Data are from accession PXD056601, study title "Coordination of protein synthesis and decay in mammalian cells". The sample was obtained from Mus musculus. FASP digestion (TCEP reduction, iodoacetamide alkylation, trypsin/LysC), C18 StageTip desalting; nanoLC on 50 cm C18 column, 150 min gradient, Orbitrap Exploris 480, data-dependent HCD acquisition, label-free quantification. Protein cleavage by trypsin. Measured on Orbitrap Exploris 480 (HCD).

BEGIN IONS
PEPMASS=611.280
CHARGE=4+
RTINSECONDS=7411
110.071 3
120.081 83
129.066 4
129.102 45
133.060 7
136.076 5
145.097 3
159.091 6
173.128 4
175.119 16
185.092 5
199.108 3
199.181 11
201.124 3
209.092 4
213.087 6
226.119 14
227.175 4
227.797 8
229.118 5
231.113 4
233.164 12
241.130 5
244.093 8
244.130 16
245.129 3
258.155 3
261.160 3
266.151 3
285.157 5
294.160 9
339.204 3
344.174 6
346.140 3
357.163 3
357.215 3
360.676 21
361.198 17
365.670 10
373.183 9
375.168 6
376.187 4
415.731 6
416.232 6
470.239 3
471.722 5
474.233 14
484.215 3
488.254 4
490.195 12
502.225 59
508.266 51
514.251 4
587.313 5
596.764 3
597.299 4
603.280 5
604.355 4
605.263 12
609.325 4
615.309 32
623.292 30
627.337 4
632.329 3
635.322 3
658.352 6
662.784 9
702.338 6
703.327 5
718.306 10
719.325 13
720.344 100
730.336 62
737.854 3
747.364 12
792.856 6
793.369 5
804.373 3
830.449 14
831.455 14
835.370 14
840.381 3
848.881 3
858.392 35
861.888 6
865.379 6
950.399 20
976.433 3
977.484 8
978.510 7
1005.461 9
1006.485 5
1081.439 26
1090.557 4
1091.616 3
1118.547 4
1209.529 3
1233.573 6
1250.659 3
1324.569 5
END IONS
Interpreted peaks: 175.119 = y1 +R | 361.198 = y2 +W | 508.266 = y3 +F | 623.292 = y4 +D | 720.344 = y5 +P | 360.676 = y5^2+ | 835.370 = y6 +D | 950.399 = y7 +D | 1081.439 = y8 +M | 1209.529 = y9 +K | 1324.569 = y10 +D | 662.784 = y10^2+ | 719.325 = y11^2+ +L | 792.856 = y12^2+ +F | 258.155 = b2 +TR | 373.183 = b3 +D | 502.225 = b4 +E | 615.309 = b5 +L | 730.336 = b6 +D | 365.670 = b6^2+ | 858.392 = b7 +Q | 1005.461 = b8 +F | 1118.547 = b9 +L | 1233.573 = b10 +D | 804.373 = b13^2+ +KMD | 861.888 = b14^2+ +D | 344.174 = y2-17 | 702.338 = y5-18 | 241.130 = b2-17 | 484.215 = b4-18 | 597.299 = b5-18 | 840.381 = b7-18 | 737.854 = b12-18^2+ | 474.233 = a4 | 587.313 = a5 | 1090.557 = a9 | 185.092 = DP-28 internal | 201.124 = LD-28 internal | 213.087 = DP internal | 229.118 = LD internal | 233.164 = FL-28 internal | 244.093 = DQ internal | 244.130 = DK internal | 261.160 = FL internal | 357.215 = LDK internal | 375.168 = DKM internal | 376.187 = FLD internal | 488.254 = LDKM internal | 490.195 = DKMD internal | 120.081 = F immonium | 159.091 = W immonium
Ranked matches: {"TRDELDQFLDKMDDPDFWR": "99%"}
Modifications: none; Formula: C107H156N28O36S; Matched intensity: 72%; Backbone bonds with an ion: 17 of 18; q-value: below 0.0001; Species: Mus musculus; Order not shown by the fragments: T1-R2